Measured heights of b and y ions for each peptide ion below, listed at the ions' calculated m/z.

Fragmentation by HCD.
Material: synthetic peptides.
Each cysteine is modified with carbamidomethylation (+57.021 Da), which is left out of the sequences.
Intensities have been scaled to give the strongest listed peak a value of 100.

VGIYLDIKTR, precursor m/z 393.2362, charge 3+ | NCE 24
157.097		9 = b2;
175.119		2 = y1;
259.176		19 = y4 2+;
270.181		2 = b3;
276.167		8 = y2;
316.690		4 = y5 2+;
373.232		16 = y6 2+;
404.262		12 = y3;
454.764		75 = y7 2+;
511.306		19 = y8 2+;
517.346		13 = y4;
539.816		100 = y9 2+;
632.373		33 = y5;
745.457		22 = y6;
908.520		17 = y7

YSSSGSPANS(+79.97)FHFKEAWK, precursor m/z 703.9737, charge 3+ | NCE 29
147.113		17 = y1;
251.103		58 = b2;
333.192		12 = y2;
404.229		15 = y3;
533.272		13 = y4;
661.367		8 = y5;
771.350		86 = y12 2+;
808.435		13 = y6;
814.867		16 = y13 2+;
843.377		32 = y14 2+;
886.893		34 = y15 2+;
930.409		100 = y16 2+;
945.494		14 = y7;
973.925		53 = y17 2+

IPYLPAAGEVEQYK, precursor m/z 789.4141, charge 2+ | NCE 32
147.113		3 = y1;
211.144		31 = b2;
310.176		6 = y2;
374.207		100 = b3;
438.235		5 = y3;
487.292		22 = b4;
546.272		19 = y10 2+;
567.277		9 = y4;
602.814		6 = y11 2+;
666.346		8 = y5;
732.872		4 = y13 2+;
795.388		2 = y6;
852.410		10 = y7;
912.483		1 = b9;
923.447		10 = y8;
994.484		8 = y9;
1091.537		97 = y10;
1204.621		8 = y11;
1367.684		7 = y12;
1464.737		2 = y13

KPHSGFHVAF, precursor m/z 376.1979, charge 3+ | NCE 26
166.086		100 = y1;
226.155		10 = b2;
237.123		23 = y2;
310.663		8 = y5 2+;
363.214		2 = b3;
396.201		56 = b7 2+;
445.735		13 = b8 2+;
451.219		4 = y8 2+;
473.251		6 = y4;
499.746		14 = y9 2+;
654.336		4 = b6;
764.373		4 = y7;
791.395		9 = b7

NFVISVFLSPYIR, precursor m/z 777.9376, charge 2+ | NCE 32
175.119		11 = y1;
262.119		63 = b2;
361.187		98 = b3;
474.271		6 = b4;
548.319		28 = y4;
561.303		4 = b5;
635.351		45 = y5;
748.435		28 = y6;
895.504		87 = y7;
994.572		27 = y8;
1081.604		100 = y9;
1194.688		80 = y10;
1293.757		22 = y11